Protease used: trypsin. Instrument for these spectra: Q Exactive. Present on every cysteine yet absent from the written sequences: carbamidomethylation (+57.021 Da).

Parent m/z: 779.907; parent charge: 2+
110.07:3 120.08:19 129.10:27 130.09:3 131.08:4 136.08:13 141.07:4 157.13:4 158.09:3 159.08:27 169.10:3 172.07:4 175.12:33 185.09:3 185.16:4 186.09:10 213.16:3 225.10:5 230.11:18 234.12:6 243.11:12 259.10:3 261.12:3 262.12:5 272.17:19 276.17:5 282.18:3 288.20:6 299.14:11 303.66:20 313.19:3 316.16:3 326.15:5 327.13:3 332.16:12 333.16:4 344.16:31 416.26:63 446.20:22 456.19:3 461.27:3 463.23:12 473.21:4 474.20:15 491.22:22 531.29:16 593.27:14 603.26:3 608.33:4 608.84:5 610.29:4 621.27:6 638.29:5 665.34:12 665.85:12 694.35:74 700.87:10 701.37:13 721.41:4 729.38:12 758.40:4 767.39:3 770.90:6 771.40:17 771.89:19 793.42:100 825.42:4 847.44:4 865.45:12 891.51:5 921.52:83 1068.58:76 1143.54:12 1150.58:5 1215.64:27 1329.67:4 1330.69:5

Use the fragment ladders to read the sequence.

Precursor m/z = 779.907, charge = 2+, neutral mass = 1557.799 Da.

For the y series, read from the C-terminus and start from water plus a proton (19.018):
y1 175.12: +156.10 = R
y2 288.20: +113.08 = L/I
y3 416.26: +128.06 = Q
y4 531.29: +115.03 = D
y5 694.35: +163.06 = Y
y6 793.42: +99.07 = V
y7 921.52: +128.10 = K
y8 1068.58: +147.06 = F
y9 1215.64: +147.06 = F
y10 1329.67: +114.03 = N
Step from the final y ion to the whole peptide (MH+): 229.14 = a mass that would fit K + T

The b series is read from the N-terminus and starts from a proton (1.007):
b2 159.08: +158.07 = a mass that would fit A + S, or G + T
b3 230.11: +71.03 = A
b4 344.16: +114.05 = N
b5 491.22: +147.06 = F
b6 638.29: +147.07 = F
b8 865.45: +227.16 = a mass that would fit K + V
b10 1143.54: +278.09 = a mass that would fit D + Y, or F + M, or M + M(+15.99)
Delta mass, final b ion to full peptide (MH+ minus water): 397.26 = a gap, not read here

Reading, N- to C-terminus: [158.07]ANFFKVYDQLR (unresolved stretches are given as masses). Read L as L or I.

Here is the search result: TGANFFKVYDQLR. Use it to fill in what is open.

TG weighs 158.069, for the gap of 158.07.
Total: 1557.794 Da calculated, 1557.799 Da from the precursor.

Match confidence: confident, 99%
Marked peaks:
| m/z | ion |
|---|---|
| 120.08 | Imm-F |
| 131.08 | a2 |
| 136.08 | Imm-Y |
| 141.07 | b2-H2O |
| 158.09 | y1-NH3 |
| 159.08 | b2 |
| 175.12 | y1 |
| 186.09 | int(AN) |
| 230.11 | b3 |
| 234.12 | int(NF-CO) |
| 243.11 | int(GAN) |
| 262.12 | int(NF) |
| 276.17 | int(FK) |
| 288.20 | y2 |
| 316.16 | a4 |
| 326.15 | b4-H2O |
| 327.13 | b4-NH3 |
| 333.16 | int(ANF) |
| 344.16 | b4 |
| 416.26 | y3 |
| 461.27 | y7^2 |
| 463.23 | a5 |
| 473.21 | b5-H2O |
| 474.20 | b5-NH3 |
| 491.22 | b5 |
| 531.29 | y4 |
| 608.33 | y9^2 |
| 621.27 | b6-NH3 |
| 638.29 | b6 |
| 665.34 | y10^2 |
| 665.85 | y10^2 isotope |
| 694.35 | y5 |
| 700.87 | y11^2 |
| 701.37 | y11^2 isotope |
| 729.38 | y12^2 |
| 770.90 | parent-H2O^2 |
| 771.40 | parent-NH3^2 |
| 771.89 | parent-NH3^2 isotope |
| 793.42 | y6 |
| 847.44 | b8-H2O |
| 865.45 | b8 |
| 921.52 | y7 |
| 1068.58 | y8 |
| 1143.54 | b10 |
| 1215.64 | y9 |
| 1329.67 | y10 |